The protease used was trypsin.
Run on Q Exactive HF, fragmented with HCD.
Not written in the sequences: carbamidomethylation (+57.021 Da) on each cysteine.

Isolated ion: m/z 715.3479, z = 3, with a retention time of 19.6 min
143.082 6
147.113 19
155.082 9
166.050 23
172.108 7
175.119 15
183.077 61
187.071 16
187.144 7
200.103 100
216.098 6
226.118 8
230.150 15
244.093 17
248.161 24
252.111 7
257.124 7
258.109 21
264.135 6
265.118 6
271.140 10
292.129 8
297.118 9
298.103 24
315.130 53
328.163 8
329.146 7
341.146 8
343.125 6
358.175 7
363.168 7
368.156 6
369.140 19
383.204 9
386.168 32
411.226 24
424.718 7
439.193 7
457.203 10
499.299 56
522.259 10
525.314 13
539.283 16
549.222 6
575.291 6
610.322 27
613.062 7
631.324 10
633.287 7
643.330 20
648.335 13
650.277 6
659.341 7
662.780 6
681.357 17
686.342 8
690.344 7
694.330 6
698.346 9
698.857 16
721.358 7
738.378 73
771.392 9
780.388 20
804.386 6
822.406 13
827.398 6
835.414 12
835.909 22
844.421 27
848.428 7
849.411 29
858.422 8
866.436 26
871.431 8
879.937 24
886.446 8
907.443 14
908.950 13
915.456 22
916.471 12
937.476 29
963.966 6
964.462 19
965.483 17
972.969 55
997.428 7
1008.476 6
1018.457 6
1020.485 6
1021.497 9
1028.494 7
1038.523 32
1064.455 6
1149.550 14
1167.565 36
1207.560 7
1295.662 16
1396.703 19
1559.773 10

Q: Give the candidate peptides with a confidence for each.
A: AQDAAQYTKETAQGAAQYTK
Confidence in the match: confident, 99%

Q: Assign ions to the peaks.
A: 143.082: int(AA), 147.113: y1, 172.108: a2, 183.077: b2-17, 187.071: int(DA), 200.103: b2, 216.098: int(QD-28), 230.150: y2-18, 244.093: int(QD), 248.161: y2, 257.124: int(AQG), 258.109: int(DAA), 264.135: int(QY-28), 265.118: int(YT), 271.140: int(AAQ), 292.129: int(QY), 297.118: b3-18, 298.103: b3-17, 315.130: b3, 328.163: int(AQGA), 358.175: a4, 363.168: int(AQY), 368.156: b4-18, 369.140: b4-17, 386.168: b4, 411.226: y3, 424.718: y8-18^2+, 439.193: b5-18, 457.203: b5, 522.259: y4-17, 539.283: y4, 610.322: y5, 648.335: y12^2+, 681.357: y6, 690.344: y13-17^2+, 698.857: y13^2+, 721.358: y7-17, 738.378: y7, 780.388: y14^2+, 835.414: y15-18^2+, 835.909: y15-17^2+, 844.421: y15^2+, 848.428: y8-18, 849.411: y8-17, 866.436: y8, 871.431: y16-17^2+, 879.937: y16^2+, 915.456: y17^2+, 937.476: y9, 963.966: y18-18^2+, 964.462: y18-17^2+, 972.969: y18^2+, 1021.497: y10-17, 1028.494: y19-17^2+, 1038.523: y10, 1149.550: y11-18, 1167.565: y11, 1207.560: b11, 1295.662: y12, 1396.703: y13, 1559.773: y14